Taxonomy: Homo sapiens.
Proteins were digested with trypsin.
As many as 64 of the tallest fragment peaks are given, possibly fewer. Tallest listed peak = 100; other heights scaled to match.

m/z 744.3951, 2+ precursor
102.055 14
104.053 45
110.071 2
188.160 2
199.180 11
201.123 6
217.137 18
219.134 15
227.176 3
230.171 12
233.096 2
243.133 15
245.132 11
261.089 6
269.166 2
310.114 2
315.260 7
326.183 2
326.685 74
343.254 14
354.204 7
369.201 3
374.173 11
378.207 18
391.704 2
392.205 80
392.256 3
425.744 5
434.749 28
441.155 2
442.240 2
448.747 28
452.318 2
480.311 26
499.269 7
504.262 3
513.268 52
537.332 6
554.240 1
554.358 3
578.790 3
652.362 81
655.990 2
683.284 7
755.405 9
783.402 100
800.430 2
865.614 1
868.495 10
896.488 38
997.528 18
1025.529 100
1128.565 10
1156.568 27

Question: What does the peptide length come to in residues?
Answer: 11 residues.

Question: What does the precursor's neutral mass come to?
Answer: 1486.776 Da, the result of (m/z minus 1.00728) times 2.

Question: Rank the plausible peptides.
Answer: [TMT6plex]-LHGDMLEMILS
Conf.: near certain, 99%

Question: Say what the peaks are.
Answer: 219.134 = y2, 343.254 = b1, 480.311 = b2, 537.332 = b3, 652.362 = b4, 783.402 = b5, 392.205 = b5++, 896.488 = b6, 448.747 = b6++, 1025.529 = b7, 513.268 = b7++, 1156.568 = b8, 578.790 = b8++, 201.123 = y2-H2O, 504.262 = b7-H2O++, 315.260 = a1, 452.318 = a2, 755.405 = a5, 868.495 = a6, 997.528 = a7, 199.180 = internal IL-CO, 217.137 = internal ML-CO, 227.176 = internal IL, 233.096 = internal EM-CO, 243.133 = internal LE, 245.132 = internal ML, 261.089 = internal EM, 310.114 = internal HGD, 374.173 = internal MLE, 441.155 = internal HGDM, 102.055 = immonium E, 104.053 = immonium M, 110.071 = immonium H, 230.171 = whole tag

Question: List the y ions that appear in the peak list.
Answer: y2.